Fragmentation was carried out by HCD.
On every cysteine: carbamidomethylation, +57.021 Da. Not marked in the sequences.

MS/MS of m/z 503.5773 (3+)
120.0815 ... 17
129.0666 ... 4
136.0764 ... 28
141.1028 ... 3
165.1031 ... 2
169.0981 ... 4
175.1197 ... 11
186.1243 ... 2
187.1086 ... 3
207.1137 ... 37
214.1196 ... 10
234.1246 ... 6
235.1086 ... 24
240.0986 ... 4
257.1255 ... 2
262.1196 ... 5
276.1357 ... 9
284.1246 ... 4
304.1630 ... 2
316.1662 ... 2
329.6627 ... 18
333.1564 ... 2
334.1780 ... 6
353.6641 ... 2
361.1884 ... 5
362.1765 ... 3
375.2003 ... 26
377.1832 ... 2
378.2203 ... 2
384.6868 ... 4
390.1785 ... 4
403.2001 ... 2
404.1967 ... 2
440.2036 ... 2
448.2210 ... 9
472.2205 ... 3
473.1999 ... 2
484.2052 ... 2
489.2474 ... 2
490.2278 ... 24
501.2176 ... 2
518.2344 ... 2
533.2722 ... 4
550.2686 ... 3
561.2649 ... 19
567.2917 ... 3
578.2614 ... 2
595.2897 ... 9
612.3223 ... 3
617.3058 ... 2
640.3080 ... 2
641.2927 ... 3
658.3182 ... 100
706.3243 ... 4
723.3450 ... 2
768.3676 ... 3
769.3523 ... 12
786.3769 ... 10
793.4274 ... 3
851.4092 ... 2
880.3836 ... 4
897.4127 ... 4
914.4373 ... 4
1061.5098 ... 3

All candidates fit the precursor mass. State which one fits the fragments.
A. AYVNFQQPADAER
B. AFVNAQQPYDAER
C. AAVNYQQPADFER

A
Matched ions (b and y): 16 for A, 4 for B and 2 for C.

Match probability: 0.99
Peak annotations: 120.0815 = imm F, 136.0764 = imm Y, 141.1028 = int PA-CO, 169.0981 = int PA, 175.1197 = y1, 186.1243 = int VN-CO, 207.1137 = a2, 214.1196 = int VN, 234.1246 = int NF-CO, 235.1086 = b2, 257.1255 = int QQ, 262.1196 = int NF, 276.1357 = int FQ, 284.1246 = int PAD, 304.1630 = y2, 316.1662 = b3-H2O, 329.6627 = y6++, 334.1780 = b3, 361.1884 = int VNF, 375.2003 = y3, 377.1832 = int YVN, 384.6868 = y7-H2O++, 390.1785 = int NFQ, 404.1967 = int FQQ, 448.2210 = b4, 472.2205 = y4-H2O, 473.1999 = y4-NH3, 484.2052 = int PADAE, 489.2474 = int VNFQ, 490.2278 = y4, 518.2344 = int NFQQ, 561.2649 = y5, 567.2917 = a5, 578.2614 = b5-NH3, 595.2897 = b5, 640.3080 = y6-H2O, 641.2927 = y6-NH3, 658.3182 = y6, 706.3243 = b6-NH3, 723.3450 = b6, 768.3676 = y7-H2O, 769.3523 = y7-NH3, 786.3769 = y7, 851.4092 = b7, 897.4127 = y8-NH3, 914.4373 = y8, 1061.5098 = y9